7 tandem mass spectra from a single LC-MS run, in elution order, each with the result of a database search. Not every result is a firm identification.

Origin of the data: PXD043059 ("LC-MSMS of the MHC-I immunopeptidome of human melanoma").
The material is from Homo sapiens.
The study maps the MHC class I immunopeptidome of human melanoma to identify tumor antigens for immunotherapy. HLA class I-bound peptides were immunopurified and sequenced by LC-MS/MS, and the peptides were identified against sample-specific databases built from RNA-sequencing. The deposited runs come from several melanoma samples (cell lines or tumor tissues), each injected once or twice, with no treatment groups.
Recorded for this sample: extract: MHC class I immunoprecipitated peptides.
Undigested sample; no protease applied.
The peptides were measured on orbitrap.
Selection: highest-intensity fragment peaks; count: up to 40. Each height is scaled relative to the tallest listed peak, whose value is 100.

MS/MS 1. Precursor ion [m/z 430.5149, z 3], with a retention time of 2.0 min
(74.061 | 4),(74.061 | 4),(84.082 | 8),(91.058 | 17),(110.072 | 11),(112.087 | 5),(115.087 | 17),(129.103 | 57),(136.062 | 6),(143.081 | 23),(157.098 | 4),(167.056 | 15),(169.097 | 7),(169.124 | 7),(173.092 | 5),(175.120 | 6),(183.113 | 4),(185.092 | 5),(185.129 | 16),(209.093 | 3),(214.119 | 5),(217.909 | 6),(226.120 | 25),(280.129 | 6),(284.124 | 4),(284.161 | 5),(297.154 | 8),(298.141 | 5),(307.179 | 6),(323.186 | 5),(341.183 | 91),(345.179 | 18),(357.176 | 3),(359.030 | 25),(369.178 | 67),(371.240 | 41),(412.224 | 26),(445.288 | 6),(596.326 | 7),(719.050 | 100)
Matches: no reliable match

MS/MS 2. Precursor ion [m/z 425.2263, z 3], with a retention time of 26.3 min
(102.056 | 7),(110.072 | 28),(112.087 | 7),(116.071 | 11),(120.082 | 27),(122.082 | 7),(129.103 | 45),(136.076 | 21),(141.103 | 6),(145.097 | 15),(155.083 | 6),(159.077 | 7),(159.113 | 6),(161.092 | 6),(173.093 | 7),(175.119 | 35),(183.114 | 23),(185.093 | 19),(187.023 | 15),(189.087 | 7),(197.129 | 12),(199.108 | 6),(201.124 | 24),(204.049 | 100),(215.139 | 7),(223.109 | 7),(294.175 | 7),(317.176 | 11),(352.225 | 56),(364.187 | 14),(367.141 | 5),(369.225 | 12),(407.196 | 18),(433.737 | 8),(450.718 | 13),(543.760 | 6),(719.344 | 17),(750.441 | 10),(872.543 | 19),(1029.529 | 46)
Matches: unassigned

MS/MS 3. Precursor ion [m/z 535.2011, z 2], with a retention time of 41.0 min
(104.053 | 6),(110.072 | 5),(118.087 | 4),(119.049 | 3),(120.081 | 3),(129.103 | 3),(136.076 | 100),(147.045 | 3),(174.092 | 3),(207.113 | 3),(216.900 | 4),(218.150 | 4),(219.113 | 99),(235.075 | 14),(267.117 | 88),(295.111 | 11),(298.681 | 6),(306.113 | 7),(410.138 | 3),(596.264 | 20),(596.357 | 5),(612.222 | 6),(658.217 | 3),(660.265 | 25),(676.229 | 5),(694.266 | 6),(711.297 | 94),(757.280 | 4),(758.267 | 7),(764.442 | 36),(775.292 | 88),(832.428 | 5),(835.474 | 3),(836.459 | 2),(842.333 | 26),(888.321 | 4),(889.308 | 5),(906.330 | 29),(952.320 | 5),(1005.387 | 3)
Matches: no peptide assigned

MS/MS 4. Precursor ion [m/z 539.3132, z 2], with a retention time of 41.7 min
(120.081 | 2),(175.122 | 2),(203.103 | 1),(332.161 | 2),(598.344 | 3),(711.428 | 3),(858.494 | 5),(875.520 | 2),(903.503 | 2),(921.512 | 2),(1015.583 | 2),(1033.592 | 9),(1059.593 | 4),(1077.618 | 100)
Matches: {"VYSLLNRGR": "60%", "other": "40%"}
Explained peaks: prec = 1077.618 | y5-NH3 = 598.344 | y6-NH3 = 711.428 | b8 = 903.503 | b3-H2O = 332.161 | y1 = 175.122

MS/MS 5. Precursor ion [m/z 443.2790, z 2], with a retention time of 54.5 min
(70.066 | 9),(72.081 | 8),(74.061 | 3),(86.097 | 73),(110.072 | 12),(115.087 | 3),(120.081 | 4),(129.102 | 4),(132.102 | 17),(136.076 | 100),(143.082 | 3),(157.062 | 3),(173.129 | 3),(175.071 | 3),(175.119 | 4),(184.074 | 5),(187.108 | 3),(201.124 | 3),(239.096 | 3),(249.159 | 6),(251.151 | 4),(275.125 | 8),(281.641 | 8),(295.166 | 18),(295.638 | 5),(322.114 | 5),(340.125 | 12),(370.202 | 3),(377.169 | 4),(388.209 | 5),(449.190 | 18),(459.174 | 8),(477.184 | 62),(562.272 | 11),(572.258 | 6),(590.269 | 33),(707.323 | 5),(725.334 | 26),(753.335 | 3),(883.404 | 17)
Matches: unassigned

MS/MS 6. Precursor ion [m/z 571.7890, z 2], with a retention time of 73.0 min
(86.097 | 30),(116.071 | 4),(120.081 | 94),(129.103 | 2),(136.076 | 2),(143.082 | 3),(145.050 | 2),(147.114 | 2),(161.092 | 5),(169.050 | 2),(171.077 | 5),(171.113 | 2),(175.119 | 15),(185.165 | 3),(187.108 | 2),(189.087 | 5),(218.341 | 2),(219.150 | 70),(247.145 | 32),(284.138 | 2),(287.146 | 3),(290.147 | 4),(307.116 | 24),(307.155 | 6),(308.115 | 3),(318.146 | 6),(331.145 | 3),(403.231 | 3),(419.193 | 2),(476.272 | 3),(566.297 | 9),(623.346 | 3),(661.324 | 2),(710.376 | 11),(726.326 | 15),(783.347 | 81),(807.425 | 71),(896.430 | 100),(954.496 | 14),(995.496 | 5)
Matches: {"STFPSFSLEK": "95%"}
Modified residues: none | Formula: C53H79N11O17 | Theoretical neutral mass: 1141.5655 Da
Explained peaks: imm F = 120.081 | y7 = 807.425 | imm L/I = 86.097 | y8 = 954.496 | y6 = 710.376 | b3-H2O = 318.146 | b2 = 189.087 | b2-H2O = 171.077 | a2 = 161.092 | y5 = 623.346 | y4 = 476.272 | internal PSFS = 419.193 | y1 = 147.114 | y1-H2O = 129.103 | internal PSFSLE = 661.324

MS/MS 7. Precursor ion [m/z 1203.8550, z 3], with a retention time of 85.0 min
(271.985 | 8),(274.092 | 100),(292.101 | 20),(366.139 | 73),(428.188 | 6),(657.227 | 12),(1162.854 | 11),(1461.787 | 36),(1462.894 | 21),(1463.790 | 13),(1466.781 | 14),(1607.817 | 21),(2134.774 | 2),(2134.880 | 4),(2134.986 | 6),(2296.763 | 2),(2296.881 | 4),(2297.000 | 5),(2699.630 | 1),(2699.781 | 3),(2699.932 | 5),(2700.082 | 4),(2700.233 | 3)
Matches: unidentified